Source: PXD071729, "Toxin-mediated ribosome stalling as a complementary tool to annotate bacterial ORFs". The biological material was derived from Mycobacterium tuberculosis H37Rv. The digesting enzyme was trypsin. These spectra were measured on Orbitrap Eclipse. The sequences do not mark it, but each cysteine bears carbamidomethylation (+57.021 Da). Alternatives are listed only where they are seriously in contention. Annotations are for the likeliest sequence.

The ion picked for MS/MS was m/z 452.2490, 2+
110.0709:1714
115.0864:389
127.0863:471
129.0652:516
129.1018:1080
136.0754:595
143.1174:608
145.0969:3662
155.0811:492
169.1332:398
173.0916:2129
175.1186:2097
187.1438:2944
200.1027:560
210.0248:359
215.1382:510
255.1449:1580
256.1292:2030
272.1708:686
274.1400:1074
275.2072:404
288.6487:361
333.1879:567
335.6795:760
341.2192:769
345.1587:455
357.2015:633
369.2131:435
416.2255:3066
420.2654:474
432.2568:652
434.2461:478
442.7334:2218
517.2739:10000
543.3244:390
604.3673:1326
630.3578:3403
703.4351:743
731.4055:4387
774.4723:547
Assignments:
  145.0969 a2
  155.0811 b2-H2O
  173.0916 b2
  175.1186 y1
  187.1438 TI-CO internal
  200.1027 y4-NH3++
  215.1382 TI internal
  255.1449 y2-NH3
  256.1292 b3-H2O
  272.1708 y2
  274.1400 b3
  357.2015 y7-H2O++
  369.2131 b4-H2O
  416.2255 y4
  517.2739 y5
  630.3578 y6
  731.4055 y7
Possible identities:
- TATITGSPR: 99%
PTMs: none; Molecular formula: C37H66N12O14; Precursor error: +1.4 ppm; Bonds covered: 6 of 8; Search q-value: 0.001; From protein: 5-methyltetrahydropteroyltriglutamate--homocysteine methyltransferase (metE, P9WK07); Location: 11-19; Species: Mycobacterium tuberculosis; Neutral mass: 902.483 Da; Stretches of unproven order: T1-A2, G6-S7